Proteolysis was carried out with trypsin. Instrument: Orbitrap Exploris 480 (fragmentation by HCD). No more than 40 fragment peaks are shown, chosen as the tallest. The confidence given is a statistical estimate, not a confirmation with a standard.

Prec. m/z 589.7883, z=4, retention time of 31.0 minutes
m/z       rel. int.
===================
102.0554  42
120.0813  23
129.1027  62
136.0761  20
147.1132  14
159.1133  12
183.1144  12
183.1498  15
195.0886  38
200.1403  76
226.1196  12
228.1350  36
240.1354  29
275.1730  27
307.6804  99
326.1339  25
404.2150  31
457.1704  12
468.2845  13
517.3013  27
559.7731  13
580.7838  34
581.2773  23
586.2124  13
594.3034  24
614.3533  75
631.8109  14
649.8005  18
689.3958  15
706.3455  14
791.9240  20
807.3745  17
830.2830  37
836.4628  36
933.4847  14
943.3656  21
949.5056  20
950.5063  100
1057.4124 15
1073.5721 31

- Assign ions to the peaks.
  - 275.1730: y2+
- 404.2150: y3+
- 517.3013: y4+
- 614.3533: y5+
- 307.6804: y5++
- 195.0886: b2+
- 326.1339: b3+
- 457.1704: b4+
- 586.2124: b5+
- 830.2830: b7+
- 943.3656: b8+
- 1057.4124: b9+
- 649.8005: b11++
- 706.3455: b12++
- 807.3745: b14++
- 468.2845: internal PIEK
- 102.0554: immonium E

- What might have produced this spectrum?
    GHMMEEDINKILSDEPIEKQ (prob. 99%)

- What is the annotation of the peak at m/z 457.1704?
  Ion b4+ is the peak at m/z 457.1704: the first 4 residues (GHMM), charge 1+.

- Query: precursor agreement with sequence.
  Error in ppm: +6.5 (calculated m/z 589.7844).

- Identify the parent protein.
  MIP18 family-like domain-containing protein (MMP1615, Q6LWU1, Methanococcus maripaludis), residues 80 to 99.